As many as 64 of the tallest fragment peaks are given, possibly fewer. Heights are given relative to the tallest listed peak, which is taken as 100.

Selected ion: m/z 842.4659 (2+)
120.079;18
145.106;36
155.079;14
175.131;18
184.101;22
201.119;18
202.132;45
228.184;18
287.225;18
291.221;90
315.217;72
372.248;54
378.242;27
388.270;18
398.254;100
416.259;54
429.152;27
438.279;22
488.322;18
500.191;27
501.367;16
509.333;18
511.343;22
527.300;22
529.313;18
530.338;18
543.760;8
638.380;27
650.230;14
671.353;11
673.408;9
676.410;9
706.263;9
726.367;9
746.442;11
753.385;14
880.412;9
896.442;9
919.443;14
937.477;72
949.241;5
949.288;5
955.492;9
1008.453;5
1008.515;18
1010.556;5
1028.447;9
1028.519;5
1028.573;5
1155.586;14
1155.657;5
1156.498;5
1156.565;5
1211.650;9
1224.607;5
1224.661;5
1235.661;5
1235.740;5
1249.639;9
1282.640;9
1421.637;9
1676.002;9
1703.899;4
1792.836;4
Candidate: [iTRAQ4plex]-GLTIFAPSDEAFK[iTRAQ4plex] (99%)
Calculated monoisotopic mass: 1682.9123 Da; Intensity explained: 41%; Backbone bonds with an ion: 8 of 12; Protein match: FAS1 domain-containing protein (COLO4_12576, A0A1R3K0I2); Position in protein: 220-232; Taxon: Corchorus olitorius; Order taken from the database: P7-S8, D9-A11, F12-K13
Ion assignments:
398.25 → b_3-H2O
937.48 → y_7
315.22 → b_2
416.26 → b_3
202.13 → b_1
438.28 → y_2
511.34 → b_4-H2O
120.08 → immonium F
287.23 → a_2
388.27 → a_3
1008.52 → y_8
1155.59 → y_9
753.39 → y_5
676.41 → b_5
1028.57 → b_9-H2O

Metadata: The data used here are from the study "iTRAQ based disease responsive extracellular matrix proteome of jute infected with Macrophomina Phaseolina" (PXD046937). Species: Corchorus olitorius. Digestion: trypsin. The mass spectrometer was TripleTOF 6600.